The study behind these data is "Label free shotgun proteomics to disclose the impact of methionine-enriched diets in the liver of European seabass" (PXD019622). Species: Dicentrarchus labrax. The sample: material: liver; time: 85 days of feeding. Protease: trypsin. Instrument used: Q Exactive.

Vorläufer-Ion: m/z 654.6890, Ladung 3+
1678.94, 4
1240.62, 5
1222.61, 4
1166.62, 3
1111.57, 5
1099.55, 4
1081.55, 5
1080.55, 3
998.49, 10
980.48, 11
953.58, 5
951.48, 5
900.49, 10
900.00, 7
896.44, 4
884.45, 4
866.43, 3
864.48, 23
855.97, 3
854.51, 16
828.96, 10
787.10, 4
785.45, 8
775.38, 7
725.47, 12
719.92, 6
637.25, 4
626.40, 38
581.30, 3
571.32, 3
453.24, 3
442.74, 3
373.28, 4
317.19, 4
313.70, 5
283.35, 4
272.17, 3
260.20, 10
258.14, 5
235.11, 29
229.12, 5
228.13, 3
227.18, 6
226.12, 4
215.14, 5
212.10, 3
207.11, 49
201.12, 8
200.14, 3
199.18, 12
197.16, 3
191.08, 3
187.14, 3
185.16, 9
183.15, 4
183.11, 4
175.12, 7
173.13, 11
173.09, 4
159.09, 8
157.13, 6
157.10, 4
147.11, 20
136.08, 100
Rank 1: YAASMESLRPQVQQLLK
Assignment confidence: very strong
Modified residues: none | Calculated monoisotopic mass: 1961.0404 Da | Precursor error: +2.4 ppm | Bonds covered: 9 of 16 | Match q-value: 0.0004 | Source protein: WASH complex subunit 5 (washc5, A0A8C4I8G4) | Protein's organism: Dicentrarchus labrax | Neutral mass: 1961.045 Da
Peak labels:
1678.94, 4 (unassigned)
1240.62, 5 (unassigned)
1222.61, 4 (unassigned)
1166.62, 3 (unassigned)
1111.57, 5 (unassigned)
1099.55, 4 (unassigned)
1081.55, 5 (unassigned)
1080.55, 3 (unassigned)
998.49, 10 (unassigned)
980.48, 11 (unassigned)
953.58, 5 (y8)
951.48, 5 (unassigned)
900.49, 10 (y16²⁺ iso1)
900.00, 7 (y16²⁺)
896.44, 4 (unassigned)
884.45, 4 (unassigned)
866.43, 3 (unassigned)
864.48, 23 (y15²⁺)
855.97, 3 (unassigned)
854.51, 16 (unassigned)
828.96, 10 (y14²⁺)
787.10, 4 (unassigned)
785.45, 8 (y13²⁺)
775.38, 7 (unassigned)
725.47, 12 (unassigned)
719.92, 6 (y12²⁺)
637.25, 4 (unassigned)
626.40, 38 (unassigned)
581.30, 3 (unassigned)
571.32, 3 (unassigned)
453.24, 3 (internal-PQVQ)
442.74, 3 (unassigned)
373.28, 4 (y3)
317.19, 4 (unassigned)
313.70, 5 (unassigned)
283.35, 4 (unassigned)
272.17, 3 (unassigned)
260.20, 10 (y2)
258.14, 5 (unassigned)
235.11, 29 (b2)
229.12, 5 (unassigned)
228.13, 3 (internal-QV)
227.18, 6 (internal-LL)
226.12, 4 (internal-PQ)
215.14, 5 (unassigned)
212.10, 3 (unassigned)
207.11, 49 (a2)
201.12, 8 (internal-SL)
200.14, 3 (internal-QV-CO)
199.18, 12 (internal-LL-CO)
197.16, 3 (unassigned)
191.08, 3 (unassigned)
187.14, 3 (y3²⁺)
185.16, 9 (unassigned)
183.15, 4 (unassigned)
183.11, 4 (internal-SL-H2O)
175.12, 7 (unassigned)
173.13, 11 (internal-SL-CO)
173.09, 4 (unassigned)
159.09, 8 (unassigned)
157.13, 6 (unassigned)
157.10, 4 (unassigned)
147.11, 20 (y1)
136.08, 100 (Y immonium)